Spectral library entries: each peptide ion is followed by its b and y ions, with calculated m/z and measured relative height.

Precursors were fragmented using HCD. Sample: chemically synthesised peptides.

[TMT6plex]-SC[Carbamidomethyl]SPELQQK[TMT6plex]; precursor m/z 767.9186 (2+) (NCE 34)
971.572	1.00 y6
564.265	0.91 b3
1031.503	0.78 b7
790.360	0.71 b5
903.444	0.68 b6
376.276	0.65 y1
504.334	0.51 y2
317.202	0.35 b1
477.233	0.34 b2
1159.562	0.33 b8
632.393	0.32 y3
1218.635	0.29 y8
745.477	0.23 y4

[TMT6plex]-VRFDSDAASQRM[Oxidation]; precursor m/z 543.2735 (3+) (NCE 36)
374.221	1.00 b4(2+)
475.251	0.85 b6(2+)
546.288	0.23 b8(2+)
510.769	0.15 b7(2+)
589.804	0.14 b9(2+)
653.833	0.12 b10(2+)
243.174	0.08 b2(2+)
679.319	0.08 y6
166.053	0.06 y1
608.282	0.05 y5
417.737	0.04 b5(2+)
329.239	0.03 b1
881.378	0.03 y8
450.213	0.02 y3
269.126	0.01 y4(2+)
322.154	0.01 y2
747.435	0.01 b4
794.346	0.01 y7

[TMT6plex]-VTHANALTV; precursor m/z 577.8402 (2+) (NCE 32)
412.235	1.00 b6(2+)
376.716	0.56 b5(2+)
468.777	0.14 b7(2+)
319.695	0.06 b4(2+)
219.134	0.05 y2
519.301	0.05 b8(2+)
567.345	0.05 b3
638.382	0.04 b4
823.462	0.04 b6
752.425	0.02 b5
936.546	0.02 b7
430.286	0.01 b2

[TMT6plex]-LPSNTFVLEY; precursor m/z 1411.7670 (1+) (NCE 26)
988.567	1.00 b7
1230.693	0.94 b9
1101.651	0.75 b8
1069.520	0.55 y9
889.498	0.48 b6
343.254	0.31 b1
742.430	0.21 b5
641.382	0.14 b4
527.339	0.06 b3
440.307	0.02 b2

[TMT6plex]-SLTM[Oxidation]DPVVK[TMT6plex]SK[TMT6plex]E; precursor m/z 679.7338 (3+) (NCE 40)
622.903	1.00 y7(2+)
317.202	0.17 b1
430.286	0.10 b2
592.350	0.10 y3
524.842	0.09 y5(2+)
531.334	0.09 b3
793.396	0.06 b5
475.308	0.05 y4(2+)
680.416	0.05 y8(2+)
505.318	0.04 y2
949.608	0.04 y4
574.376	0.02 y6(2+)
1048.677	0.02 y5
1244.798	0.02 y7

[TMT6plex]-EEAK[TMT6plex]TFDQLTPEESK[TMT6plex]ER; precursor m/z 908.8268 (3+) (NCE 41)
640.350	1.00 b7(2+)
704.380	0.40 b8(2+)
1103.589	0.34 y7
175.119	0.28 y1
488.255	0.20 b2
359.213	0.19 b1
748.451	0.17 y4
552.298	0.16 y7(2+)
331.213	0.15 y3(2+)
559.292	0.12 b3
458.779	0.09 b4(2+)
760.922	0.09 b9(2+)
877.494	0.09 y5
1204.637	0.09 y8
509.303	0.08 b5(2+)
916.550	0.08 b4
1279.693	0.08 b7
582.837	0.07 b6(2+)
723.393	0.07 y10(2+)
811.445	0.07 b10(2+)
602.822	0.06 y8(2+)
1445.780	0.06 y10
374.729	0.05 y4(2+)
1006.537	0.05 y6
1317.721	0.05 y9
1275.681	0.04 b16(2+)
304.162	0.03 y2
439.251	0.03 y5(2+)
661.419	0.03 y3
1407.752	0.03 b8
1017.598	0.02 b5

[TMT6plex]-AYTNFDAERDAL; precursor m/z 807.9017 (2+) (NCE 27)
674.347	1.00 y6
941.457	0.81 b6
706.836	0.77 b10(2+)
301.207	0.32 b1
742.354	0.28 b11(2+)
474.267	0.25 y4
649.322	0.22 b9(2+)
464.271	0.20 b2
1141.536	0.17 b8
1314.596	0.16 y11
679.361	0.12 b4
1151.533	0.12 y10
1050.485	0.11 y9
565.318	0.10 b3
826.430	0.10 b5
1012.494	0.10 b7
789.374	0.07 y7
936.442	0.06 y8
603.310	0.04 y5

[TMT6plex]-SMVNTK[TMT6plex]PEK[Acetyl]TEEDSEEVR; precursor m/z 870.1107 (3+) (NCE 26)
560.333	1.00 b6(2+)
274.187	0.74 y2
995.514	0.69 b13(2+)
619.305	0.53 y5
1168.072	0.47 b16(2+)
673.381	0.36 b8(2+)
175.119	0.27 y1
873.479	0.23 b11(2+)
758.434	0.20 b9(2+)
1489.665	0.18 y12
1217.607	0.15 b17(2+)
938.000	0.14 b12(2+)
1031.510	0.11 y15(2+)
403.230	0.10 y3
448.243	0.10 b2
1103.551	0.10 b15(2+)
1263.570	0.08 y10
547.311	0.07 b3
808.958	0.07 b10(2+)

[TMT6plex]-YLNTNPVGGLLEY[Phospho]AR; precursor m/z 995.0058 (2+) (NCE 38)
393.234	1.00 b1
835.451	0.76 b5
1154.561	0.54 y10
506.318	0.49 b2
620.361	0.47 b3
175.119	0.44 y1
958.439	0.41 y8
721.408	0.33 b4
489.186	0.25 y3
901.418	0.13 y7
1031.572	0.13 b7
731.312	0.12 y5
932.504	0.11 b6
1057.508	0.11 y9
1369.651	0.11 y12
1483.694	0.11 y13
1145.615	0.10 b9
1596.778	0.10 y14
246.156	0.08 y2
618.228	0.08 y4
1268.604	0.08 y11
844.396	0.05 y6
1088.594	0.05 b8
1258.699	0.05 b10
1814.893	0.04 b14
1371.783	0.03 b11
1500.826	0.03 b12

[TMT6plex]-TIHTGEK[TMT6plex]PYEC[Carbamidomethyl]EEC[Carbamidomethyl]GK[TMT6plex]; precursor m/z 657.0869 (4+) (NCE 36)
433.297	1.00 y2
593.328	0.93 y3
613.369	0.89 b7(2+)
722.370	0.48 y4
444.302	0.43 b2
538.968	0.27 b10(3+)
376.276	0.26 y1
807.948	0.26 b10(2+)
409.248	0.25 b7(3+)
581.361	0.24 b3
291.184	0.22 b3(2+)
592.311	0.21 b11(3+)
635.326	0.18 b12(3+)
851.413	0.17 y5
297.168	0.16 y3(2+)
331.218	0.14 b1
434.740	0.14 b6(2+)
743.427	0.14 b9(2+)
1011.444	0.14 y6
341.708	0.13 b4(2+)
952.485	0.13 b12(2+)
495.954	0.11 b9(3+)
678.340	0.10 b13(3+)
868.473	0.09 b6
370.219	0.08 b5(2+)
1017.006	0.08 b13(2+)
879.434	0.07 y10(2+)
972.466	0.07 y12(2+)
441.599	0.06 b8(3+)
887.964	0.06 b11(2+)
1022.990	0.06 y13(2+)
943.955	0.05 y11(2+)
1400.602	0.05 y9
1140.486	0.04 y7
661.895	0.03 b8(2+)
682.409	0.03 b4
217.152	0.02 y2(2+)
700.805	0.02 y9(2+)
739.430	0.02 b5
1303.550	0.02 y8
506.225	0.01 y6(2+)

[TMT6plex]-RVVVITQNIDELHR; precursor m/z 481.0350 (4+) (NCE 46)
175.119	1.00 y1
342.242	0.81 b4(2+)
398.784	0.62 b5(2+)
683.477	0.49 b4
669.331	0.45 y5
292.708	0.40 b3(2+)
554.305	0.39 y4
312.178	0.34 y2
449.308	0.32 b6(2+)
425.262	0.29 y3
513.337	0.28 b7(2+)
584.408	0.21 b3
796.561	0.21 b5
386.271	0.12 b1
897.608	0.11 b6
193.639	0.10 b1(2+)
243.174	0.10 b2(2+)
570.359	0.10 b8(2+)
156.593	0.08 y2(2+)
782.416	0.06 y6
485.340	0.04 b2

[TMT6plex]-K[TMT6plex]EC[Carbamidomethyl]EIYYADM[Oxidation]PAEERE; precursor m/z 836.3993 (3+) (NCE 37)
503.276	1.00 b4(2+)
559.818	0.57 b5(2+)
641.349	0.54 b6(2+)
815.913	0.28 b9(2+)
730.337	0.24 y6
433.204	0.23 y3
304.162	0.16 y2
722.881	0.16 b7(2+)
438.754	0.12 b3(2+)
358.739	0.10 b2(2+)
1005.544	0.09 b4
758.400	0.08 b8(2+)
1118.628	0.05 b5
562.247	0.04 y4
587.428	0.04 b1
633.284	0.04 y5
294.218	0.03 b1(2+)
877.372	0.03 y7
365.672	0.02 y6(2+)
716.471	0.02 b2
876.501	0.02 b3
889.431	0.02 b10(2+)
1281.691	0.02 b6
1063.436	0.01 y9

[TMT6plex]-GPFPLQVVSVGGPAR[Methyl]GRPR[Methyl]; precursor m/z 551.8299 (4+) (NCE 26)
569.334	1.00 y11(2+)
618.868	0.95 y12(2+)
531.313	0.76 b3
668.402	0.59 y13(2+)
732.431	0.40 y14(2+)
476.283	0.28 y9(2+)
525.818	0.22 y10(2+)
741.450	0.20 b5
869.508	0.17 b6
412.914	0.12 y12(3+)
526.318	0.11 y15(3+)
445.937	0.09 y13(3+)
488.623	0.09 y14(3+)
558.669	0.09 y16(3+)
968.577	0.06 b7
788.973	0.05 y15(2+)
447.773	0.04 y8(2+)
379.892	0.03 y11(3+)
287.192	0.01 b1
384.244	0.01 b2
640.377	0.01 b17(3+)